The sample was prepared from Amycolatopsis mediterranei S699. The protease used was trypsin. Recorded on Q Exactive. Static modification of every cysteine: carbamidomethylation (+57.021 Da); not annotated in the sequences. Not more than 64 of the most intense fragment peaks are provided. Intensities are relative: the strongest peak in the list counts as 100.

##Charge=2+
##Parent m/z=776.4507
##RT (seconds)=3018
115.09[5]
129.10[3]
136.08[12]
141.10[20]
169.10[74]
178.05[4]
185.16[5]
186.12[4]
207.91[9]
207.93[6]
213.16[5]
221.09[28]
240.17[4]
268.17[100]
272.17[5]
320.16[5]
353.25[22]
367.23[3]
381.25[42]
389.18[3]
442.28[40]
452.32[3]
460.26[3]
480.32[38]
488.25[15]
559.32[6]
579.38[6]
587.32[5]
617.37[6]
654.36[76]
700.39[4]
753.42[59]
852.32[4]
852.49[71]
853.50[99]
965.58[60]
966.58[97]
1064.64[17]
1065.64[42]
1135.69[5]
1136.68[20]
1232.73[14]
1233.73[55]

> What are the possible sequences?
YGVPAVIVVPDVAPR 99%

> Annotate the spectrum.
y(2) 272.17 | y(4) 442.28 | y(6) 654.36 | y(7) 753.42 | y(8) 852.49 | y(9) 965.58 | y(10) 1064.64 | y(11) 1135.69 | y(12) 1232.73 | b(2) 221.09 | b(3) 320.16 | b(5) 488.25 | b(6) 587.32 | b(7) 700.39 | a(5) 460.26 | a(6) 559.32 | internal VPA 268.17 | internal VPAV 367.23 | internal PAVI 381.25 | internal PAVIV 480.32 | internal PAVIVV 579.38 | imm. Y 136.08

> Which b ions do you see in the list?
b2, b3, b5, b6 and b7.

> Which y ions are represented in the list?
y2, y4, y6, y7, y8, y9, y10, y11 and y12.

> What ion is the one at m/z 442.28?
The m/z 442.28 peak is y(4), meaning the last 4 residues (VAPR), charge 1+.